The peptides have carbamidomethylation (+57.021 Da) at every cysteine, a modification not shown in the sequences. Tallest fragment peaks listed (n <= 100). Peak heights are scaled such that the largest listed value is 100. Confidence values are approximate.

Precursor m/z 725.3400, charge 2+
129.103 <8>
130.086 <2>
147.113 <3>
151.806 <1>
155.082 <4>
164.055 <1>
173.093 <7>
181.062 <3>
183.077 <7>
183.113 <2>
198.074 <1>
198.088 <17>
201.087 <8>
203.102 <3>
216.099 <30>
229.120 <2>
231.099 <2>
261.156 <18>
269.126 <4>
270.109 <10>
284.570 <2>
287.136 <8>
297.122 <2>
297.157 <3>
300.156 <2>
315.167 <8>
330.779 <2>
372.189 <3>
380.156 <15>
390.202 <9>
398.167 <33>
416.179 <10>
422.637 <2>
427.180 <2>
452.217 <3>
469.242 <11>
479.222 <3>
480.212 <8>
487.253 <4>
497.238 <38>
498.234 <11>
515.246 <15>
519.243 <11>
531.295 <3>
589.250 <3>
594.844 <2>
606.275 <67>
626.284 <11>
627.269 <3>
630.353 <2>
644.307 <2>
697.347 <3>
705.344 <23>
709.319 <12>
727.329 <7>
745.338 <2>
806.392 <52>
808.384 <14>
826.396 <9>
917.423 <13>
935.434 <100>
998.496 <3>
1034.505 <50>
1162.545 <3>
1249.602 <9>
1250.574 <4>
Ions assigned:
ion	m/z
y1	147.113
y2	261.156
y3	390.202
y4	519.243
y5	606.275
y6	705.344
y7	806.392
y8	935.434
y9	1034.505
y11	1249.602
b2	201.087
b4	416.179
b5	515.246
b7	745.338
y1-H2O	129.103
y1-NH3	130.086
y3-H2O	372.189
y5-NH3	589.250
y8-H2O	917.423
b2-H2O	183.077
b3-H2O	270.109
b4-H2O	398.167
b5-H2O	497.238
b6-H2O	626.284
b6-NH3	627.269
b7-H2O	727.329
b8-H2O	826.396
a2	173.093
a5	487.253
int(SQ-H2O)	198.088
int(ET-CO)	203.102
int(SQ)	216.099
int(VE)	229.120
int(ET)	231.099
int(ASQ-H2O)	269.126
int(ASQ)	287.136
int(SQV-H2O)	297.157
int(SQV)	315.167
Assignment: EASQVETVSEENK
How sure: confident
Monoisotopic mass: 1448.6631 Da; Precursor mass error: +1.6 ppm; Share of listed intensity explained: 83%; Bond coverage: 10 of 12; Protein match: Oxysterol-binding protein-related protein 5 (OSBPL5, Q9H0X9); Species: Homo sapiens; Neutral mass: 1448.665 Da

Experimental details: Sample source (organism): Homo sapiens. The peptide ions were fragmented by HCD.